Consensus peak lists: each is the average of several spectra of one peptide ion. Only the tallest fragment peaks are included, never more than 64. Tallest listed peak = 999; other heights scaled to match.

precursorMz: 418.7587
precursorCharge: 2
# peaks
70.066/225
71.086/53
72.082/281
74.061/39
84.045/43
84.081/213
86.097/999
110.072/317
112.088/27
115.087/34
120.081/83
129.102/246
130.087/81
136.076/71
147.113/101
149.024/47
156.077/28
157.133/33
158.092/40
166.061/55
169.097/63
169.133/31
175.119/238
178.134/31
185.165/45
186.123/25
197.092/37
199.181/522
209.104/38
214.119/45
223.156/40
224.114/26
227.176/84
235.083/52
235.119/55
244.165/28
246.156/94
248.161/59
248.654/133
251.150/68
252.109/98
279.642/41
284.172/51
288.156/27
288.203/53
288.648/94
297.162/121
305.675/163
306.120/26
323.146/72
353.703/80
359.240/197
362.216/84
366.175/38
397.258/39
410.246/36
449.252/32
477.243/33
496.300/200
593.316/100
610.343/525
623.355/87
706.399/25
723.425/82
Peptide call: LINHAIR - 99%
PTMs: none
Monoisotopic mass: 835.5028 Da
Matched intensity: 61%
Cleavages seen: 6 of 6
Protein: DNA mismatch repair protein MutL (mutL, P23367)
Protein positions: 267-273
Protein's organism: Escherichia coli
Order taken from the database: none
Matched peaks: 175.119 [y1]; 288.203 [y2]; 359.240 [y3]; 496.300 [y4]; 248.654 [y4 2+]; 610.343 [y5]; 305.675 [y5 2+]; 723.425 [y6]; 362.216 [y6 2+]; 227.176 [b2]; 158.092 [y1-NH3]; 593.316 [y5-NH3]; 297.162 [y5-NH3 2+]; 706.399 [y6-NH3]; 353.703 [y6-NH3 2+]; 199.181 [a2]; 410.246 [prec-NH3 2+]; 209.104 [HA internal]; 224.114 [NH-CO internal]; 252.109 [NH internal]; 323.146 [NHA internal]; 86.097 [Imm-L/I]; 110.072 [Imm-H]; 112.088 [Imm-R-NH3]

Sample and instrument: The sample was prepared from Escherichia coli. How were the ions fragmented? By HCD.